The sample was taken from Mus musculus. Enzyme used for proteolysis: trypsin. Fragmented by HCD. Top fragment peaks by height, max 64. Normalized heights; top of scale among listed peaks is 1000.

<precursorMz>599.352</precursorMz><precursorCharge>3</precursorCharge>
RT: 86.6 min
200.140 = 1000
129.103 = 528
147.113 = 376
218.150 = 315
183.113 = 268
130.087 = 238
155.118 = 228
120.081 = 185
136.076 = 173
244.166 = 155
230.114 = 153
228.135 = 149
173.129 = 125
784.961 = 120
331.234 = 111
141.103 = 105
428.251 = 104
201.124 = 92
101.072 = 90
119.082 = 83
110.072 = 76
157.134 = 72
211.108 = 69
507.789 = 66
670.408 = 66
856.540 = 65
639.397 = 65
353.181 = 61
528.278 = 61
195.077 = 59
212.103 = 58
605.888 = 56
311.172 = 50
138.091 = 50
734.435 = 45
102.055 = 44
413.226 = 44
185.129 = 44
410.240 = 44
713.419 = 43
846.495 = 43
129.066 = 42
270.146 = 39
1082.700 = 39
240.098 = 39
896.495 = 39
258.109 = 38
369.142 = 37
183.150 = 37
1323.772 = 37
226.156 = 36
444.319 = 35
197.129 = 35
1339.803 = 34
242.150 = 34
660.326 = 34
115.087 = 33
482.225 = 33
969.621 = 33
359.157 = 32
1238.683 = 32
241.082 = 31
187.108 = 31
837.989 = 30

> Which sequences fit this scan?
NLTQEQLIRQQLLAK - almost certain, 99%

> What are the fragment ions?
101.072 = Q immonium | 102.055 = E immonium | 129.103 = y1-H2O | 130.087 = y1-NH3 | 147.113 = y1 | 157.134 = internal-LA-CO | 185.129 = internal-LA | 200.140 = a2 | 201.124 = y2-NH3 | 211.108 = b2-NH3 | 212.103 = internal-TQ-H2O | 218.150 = y2 | 228.135 = b2 | 230.114 = internal-TQ | 240.098 = internal-QE-H2O | 242.150 = internal-QL | 258.109 = internal-QE | 311.172 = b3-H2O | 331.234 = y3 | 359.157 = internal-TQE | 413.226 = internal-RQQ | 444.319 = y4 | 605.888 = y10++ | 670.408 = y11++ | 734.435 = y12++ | 784.961 = y13++ | 856.540 = y7 | 969.621 = y8 | 1082.700 = y9 | 1339.803 = y11

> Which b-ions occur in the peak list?
b2.

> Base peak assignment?
That's a2 at m/z 200.140, in other words the first 2 residues (NL), charge 1+, minus CO.